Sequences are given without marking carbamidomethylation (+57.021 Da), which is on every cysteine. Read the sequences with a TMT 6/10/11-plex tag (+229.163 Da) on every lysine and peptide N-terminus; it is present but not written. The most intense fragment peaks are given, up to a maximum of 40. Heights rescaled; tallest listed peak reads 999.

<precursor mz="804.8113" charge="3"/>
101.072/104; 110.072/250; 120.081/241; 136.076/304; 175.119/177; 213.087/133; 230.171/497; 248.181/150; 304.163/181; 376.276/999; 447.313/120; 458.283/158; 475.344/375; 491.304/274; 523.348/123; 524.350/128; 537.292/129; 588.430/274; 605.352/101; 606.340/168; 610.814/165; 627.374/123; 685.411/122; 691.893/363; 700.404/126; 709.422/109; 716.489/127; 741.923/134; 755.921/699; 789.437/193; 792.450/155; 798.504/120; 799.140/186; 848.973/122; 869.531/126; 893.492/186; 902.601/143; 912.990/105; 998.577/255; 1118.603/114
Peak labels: 376.28 [y1 +K], 475.34 [y2 +V], 588.43 [y3 +L], 716.49 [y4 +Q], 902.60 [y6 +VS], 627.37 [b7²⁺], 691.89 [b8²⁺ +E], 755.92 [b9²⁺ +Q], 848.97 [b11²⁺ +VS], 799.14 [precursor-NH3³⁺], 101.07 [immonium Q], 120.08 [immonium F], 230.17 [tag ion]
Top hit: KFPSSTFEQVSQLVK
Probability: 99%
Molecular formula: C103[13C]12H185N22[15N]3O30; Calculated monoisotopic mass: 2411.4033 Da; Mass error: +3.6 ppm; Explained intensity: 50%; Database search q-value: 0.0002; Protein: Vitamin D-binding protein (Gc, P04276); Position in protein: 51-65; Observed mass: 2411.412 Da

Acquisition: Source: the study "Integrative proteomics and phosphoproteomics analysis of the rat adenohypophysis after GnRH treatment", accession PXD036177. The sample is from Rattus norvegicus. Sample details: material: adenohypophysis; multiplexed conditions: negative control and GnRH (gonadorelin) treated. Digestion was done with trypsin. Note that the data were acquired on Q Exactive HF with HCD fragmentation.